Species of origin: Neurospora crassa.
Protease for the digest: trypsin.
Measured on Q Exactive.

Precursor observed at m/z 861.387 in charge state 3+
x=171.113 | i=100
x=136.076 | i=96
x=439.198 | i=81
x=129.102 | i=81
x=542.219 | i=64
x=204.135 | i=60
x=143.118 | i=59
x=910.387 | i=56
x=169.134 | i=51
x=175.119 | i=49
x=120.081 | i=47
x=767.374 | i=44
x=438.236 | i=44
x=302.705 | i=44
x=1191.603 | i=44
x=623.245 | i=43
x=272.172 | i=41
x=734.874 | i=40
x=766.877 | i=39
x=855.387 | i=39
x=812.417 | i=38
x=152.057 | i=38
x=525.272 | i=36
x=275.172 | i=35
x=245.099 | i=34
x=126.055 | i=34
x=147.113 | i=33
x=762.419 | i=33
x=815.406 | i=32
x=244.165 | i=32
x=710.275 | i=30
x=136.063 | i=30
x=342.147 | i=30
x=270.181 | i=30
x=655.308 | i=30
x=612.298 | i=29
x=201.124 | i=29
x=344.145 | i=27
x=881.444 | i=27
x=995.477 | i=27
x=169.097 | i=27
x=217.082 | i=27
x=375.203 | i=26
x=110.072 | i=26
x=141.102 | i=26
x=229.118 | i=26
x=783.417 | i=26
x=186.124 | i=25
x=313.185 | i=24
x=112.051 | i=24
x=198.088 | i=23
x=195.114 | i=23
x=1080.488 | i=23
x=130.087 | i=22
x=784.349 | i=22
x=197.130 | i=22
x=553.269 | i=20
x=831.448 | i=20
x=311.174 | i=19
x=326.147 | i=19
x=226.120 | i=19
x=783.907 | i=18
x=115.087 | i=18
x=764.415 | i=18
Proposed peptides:
1) SES[Phospho]QGAIEAPPPM[Oxidation]PVNGSLADYAGK, probability 80%
2) S[Phospho]ESQGAIEAPPPM[Oxidation]PVNGSLADYAGK, probability 15%
The peaks do not settle the modification site.
Species: Neurospora crassa
Marked peaks for the leading candidate:
x=171.113 | i=100 | ann=?
x=136.076 | i=96 | ann=immonium Y
x=439.198 | i=81 | ann=?
x=129.102 | i=81 | ann=y(1)-H2O
x=542.219 | i=64 | ann=b(6)-H3PO4
x=204.135 | i=60 | ann=y(2)
x=143.118 | i=59 | ann=?
x=910.387 | i=56 | ann=?
x=169.134 | i=51 | ann=?
x=175.119 | i=49 | ann=?
x=120.081 | i=47 | ann=?
x=767.374 | i=44 | ann=y(15)++ M+1
x=438.236 | i=44 | ann=y(4)
x=302.705 | i=44 | ann=?
x=1191.603 | i=44 | ann=y(12)
x=623.245 | i=43 | ann=?
x=272.172 | i=41 | ann=?
x=734.874 | i=40 | ann=y(15)-CH4SO++
x=766.877 | i=39 | ann=y(15)++
x=855.387 | i=39 | ann=p-H2O+++
x=812.417 | i=38 | ann=?
x=152.057 | i=38 | ann=?
x=525.272 | i=36 | ann=?
x=275.172 | i=35 | ann=y(3)
x=245.099 | i=34 | ann=?
x=126.055 | i=34 | ann=?
x=147.113 | i=33 | ann=y(1)
x=762.419 | i=33 | ann=?
x=815.406 | i=32 | ann=y(16)++
x=244.165 | i=32 | ann=?
x=710.275 | i=30 | ann=?
x=136.063 | i=30 | ann=?
x=342.147 | i=30 | ann=internal-PPM[Oxidation]
x=270.181 | i=30 | ann=?
x=655.308 | i=30 | ann=b(7)-H3PO4
x=612.298 | i=29 | ann=?
x=201.124 | i=29 | ann=?
x=344.145 | i=27 | ann=?
x=881.444 | i=27 | ann=y(9)
x=995.477 | i=27 | ann=y(10)
x=169.097 | i=27 | ann=?
x=217.082 | i=27 | ann=b(2)
x=375.203 | i=26 | ann=?
x=110.072 | i=26 | ann=?
x=141.102 | i=26 | ann=?
x=229.118 | i=26 | ann=?
x=783.417 | i=26 | ann=?
x=186.124 | i=25 | ann=y(2)-H2O
x=313.185 | i=24 | ann=?
x=112.051 | i=24 | ann=?
x=198.088 | i=23 | ann=?
x=195.114 | i=23 | ann=?
x=1080.488 | i=23 | ann=?
x=130.087 | i=22 | ann=y(1)-NH3
x=784.349 | i=22 | ann=b(8)-H3PO4
x=197.130 | i=22 | ann=?
x=553.269 | i=20 | ann=y(5)
x=831.448 | i=20 | ann=?
x=311.174 | i=19 | ann=internal-PVN
x=326.147 | i=19 | ann=?
x=226.120 | i=19 | ann=?
x=783.907 | i=18 | ann=?
x=115.087 | i=18 | ann=?
x=764.415 | i=18 | ann=?